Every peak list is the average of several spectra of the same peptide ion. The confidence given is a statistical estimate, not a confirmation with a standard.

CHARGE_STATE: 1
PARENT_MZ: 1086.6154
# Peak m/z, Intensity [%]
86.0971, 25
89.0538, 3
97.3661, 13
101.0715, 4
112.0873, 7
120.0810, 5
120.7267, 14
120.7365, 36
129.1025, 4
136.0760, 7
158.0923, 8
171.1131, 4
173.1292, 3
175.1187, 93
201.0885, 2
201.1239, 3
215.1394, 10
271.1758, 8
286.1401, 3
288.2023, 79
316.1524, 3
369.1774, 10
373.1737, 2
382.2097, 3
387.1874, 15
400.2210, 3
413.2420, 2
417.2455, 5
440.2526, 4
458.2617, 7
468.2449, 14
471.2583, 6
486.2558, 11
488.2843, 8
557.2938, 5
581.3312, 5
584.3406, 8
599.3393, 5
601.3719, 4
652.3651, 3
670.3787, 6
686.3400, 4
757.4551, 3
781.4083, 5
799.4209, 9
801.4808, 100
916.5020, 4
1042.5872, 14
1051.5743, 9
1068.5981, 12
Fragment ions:
mz,ion
86.0971,imm. L/I
112.0873,imm. R-17
171.1131,b2
173.1292,int TV-28
175.1187,y1
201.0885,int AE
201.1239,int TV
286.1401,b3
288.2023,y2
316.1524,int DTV
387.1874,b4
413.2420,int VLAE
417.2455,y3
458.2617,a5
468.2449,b5-18
486.2558,b5
488.2843,y4
581.3312,b6-18
584.3406,y5-17
599.3393,b6
601.3719,y5
652.3651,b7-18
670.3787,b7
781.4083,b8-18
799.4209,b8
801.4808,y7
916.5020,y8
1068.5981,precursor-18
Peptide: GIDTVLAELR (0.99)
Modified residues: none
Calculated mass: 1085.6081 Da
Bond coverage: 8 of 9

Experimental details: The sample is from Escherichia coli. Method used for fragmentation: HCD.